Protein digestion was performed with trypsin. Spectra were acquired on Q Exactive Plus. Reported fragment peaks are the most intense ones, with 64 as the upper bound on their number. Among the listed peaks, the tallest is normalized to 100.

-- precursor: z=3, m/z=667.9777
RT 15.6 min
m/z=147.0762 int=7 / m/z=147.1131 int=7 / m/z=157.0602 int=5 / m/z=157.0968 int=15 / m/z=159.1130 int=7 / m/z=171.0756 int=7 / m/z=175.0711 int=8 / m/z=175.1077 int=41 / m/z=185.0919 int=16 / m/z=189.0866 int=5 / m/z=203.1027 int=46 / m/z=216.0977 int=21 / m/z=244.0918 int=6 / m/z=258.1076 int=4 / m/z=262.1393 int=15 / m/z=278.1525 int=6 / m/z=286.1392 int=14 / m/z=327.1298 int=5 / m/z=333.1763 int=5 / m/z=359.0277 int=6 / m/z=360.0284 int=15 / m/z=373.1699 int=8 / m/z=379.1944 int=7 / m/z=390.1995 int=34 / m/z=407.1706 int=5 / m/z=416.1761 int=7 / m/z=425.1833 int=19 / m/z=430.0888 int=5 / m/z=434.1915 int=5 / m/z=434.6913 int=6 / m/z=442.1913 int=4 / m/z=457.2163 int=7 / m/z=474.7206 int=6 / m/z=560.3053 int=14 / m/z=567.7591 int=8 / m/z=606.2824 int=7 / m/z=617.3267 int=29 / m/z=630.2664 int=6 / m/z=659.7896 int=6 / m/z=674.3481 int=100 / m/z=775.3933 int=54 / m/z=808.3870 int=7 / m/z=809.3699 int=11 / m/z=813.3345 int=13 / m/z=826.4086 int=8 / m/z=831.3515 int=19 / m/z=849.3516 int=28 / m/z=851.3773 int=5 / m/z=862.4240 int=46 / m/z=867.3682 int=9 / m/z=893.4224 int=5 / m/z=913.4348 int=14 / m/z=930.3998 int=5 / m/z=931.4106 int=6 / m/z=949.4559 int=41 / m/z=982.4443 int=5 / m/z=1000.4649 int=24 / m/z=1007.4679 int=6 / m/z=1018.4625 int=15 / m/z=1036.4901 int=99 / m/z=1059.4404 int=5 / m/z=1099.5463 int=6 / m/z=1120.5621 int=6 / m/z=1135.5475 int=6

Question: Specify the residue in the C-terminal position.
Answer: Lysine [K].

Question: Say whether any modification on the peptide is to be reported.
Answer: No modification to report.

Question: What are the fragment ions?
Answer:
y1	147.1131
y2	262.1393
y3	333.1763
y4	390.1995
y6	560.3053
y7	617.3267
y8	674.3481
y9	775.3933
y10	862.4240
y11	949.4559
y12	1036.4901
y13	1135.5475
b2	203.1027
b9	867.3682
y9-H2O++	379.1944
b2-H2O	185.0919
b3-H2O	286.1392
b4-H2O	373.1699
b9-H2O	849.3516
a2	175.1077
int(SS-CO)	147.0762
int(SS-H2O)	157.0602
int(TS-H2O)	171.0756
int(SS)	175.0711
int(TS)	189.0866
int(TN)	216.0977
int(GAD)	244.0918

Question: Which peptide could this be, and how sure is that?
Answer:
- TTTSSSTNSVSSSTGGGLGADK (confidence 99%)

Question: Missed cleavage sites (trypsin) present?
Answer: None were missed.

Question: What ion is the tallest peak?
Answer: It is y8 at m/z 674.3481: the last 8 residues (GGGLGADK), charge 1+.

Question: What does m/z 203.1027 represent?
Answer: The signal at m/z 203.1027 corresponds to b2, namely the first 2 residues (TT), charge 1+.